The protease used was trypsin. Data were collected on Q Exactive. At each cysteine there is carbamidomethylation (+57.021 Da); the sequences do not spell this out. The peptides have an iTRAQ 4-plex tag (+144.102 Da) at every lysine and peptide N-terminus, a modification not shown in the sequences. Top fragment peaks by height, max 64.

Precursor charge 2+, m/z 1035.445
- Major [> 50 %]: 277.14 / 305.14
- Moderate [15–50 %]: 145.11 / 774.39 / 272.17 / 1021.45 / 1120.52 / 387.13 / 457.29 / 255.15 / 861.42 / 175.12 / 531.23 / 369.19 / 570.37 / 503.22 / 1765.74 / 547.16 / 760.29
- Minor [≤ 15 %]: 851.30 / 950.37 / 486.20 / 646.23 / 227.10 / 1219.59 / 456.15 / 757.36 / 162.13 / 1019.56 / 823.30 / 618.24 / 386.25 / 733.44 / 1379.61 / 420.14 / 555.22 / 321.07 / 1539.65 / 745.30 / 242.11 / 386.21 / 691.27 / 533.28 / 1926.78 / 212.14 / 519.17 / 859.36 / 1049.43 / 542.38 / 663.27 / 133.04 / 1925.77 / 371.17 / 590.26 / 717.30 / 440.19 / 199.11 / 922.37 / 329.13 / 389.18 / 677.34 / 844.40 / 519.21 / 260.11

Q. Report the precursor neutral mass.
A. 2068.875 Da, calculated as (m/z − 1.00728) × 2.

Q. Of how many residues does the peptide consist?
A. The peptide is 16 residues long.

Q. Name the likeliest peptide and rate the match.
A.
1. CPECCVVCSPGSFNPR, probability 99%

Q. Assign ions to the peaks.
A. 175.12 y(1) | 272.17 y(2) | 386.21 y(3) | 533.28 y(4) | 677.34 y(6) | 774.39 y(7) | 861.42 y(8) | 1021.45 y(9) | 1120.52 y(10) | 1219.59 y(11) | 1379.61 y(12) | 1539.65 y(13) | 1765.74 y(15) | 305.14 b(1) | 531.23 b(3) | 691.27 b(4) | 851.30 b(5) | 950.37 b(6) | 1049.43 b(7) | 255.15 y(2)-NH3 | 369.19 y(3)-NH3 | 757.36 y(7)-NH3 | 844.40 y(8)-NH3 | 277.14 a(1) | 663.27 a(4) | 823.30 a(5) | 922.37 a(6) | 199.11 internal-PE-CO | 227.10 internal-PE | 242.11 internal-SPG | 260.11 internal-CV | 321.07 internal-CC | 387.13 internal-PEC | 389.18 internal-PGSF | 420.14 internal-CCV | 503.22 internal-PGSFN | 519.21 internal-CCVV | 547.16 internal-PECC | 646.23 internal-PECCV | 745.30 internal-PECCVV | 133.04 imm C(cam) | 145.11 tag ion

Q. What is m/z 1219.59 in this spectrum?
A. The peak at m/z 1219.59 comes from y(11), that is, the last 11 residues (VVCSPGSFNPR), charge 1+.

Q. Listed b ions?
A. b1, b3, b4, b5, b6 and b7.

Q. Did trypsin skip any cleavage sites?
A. No site was missed.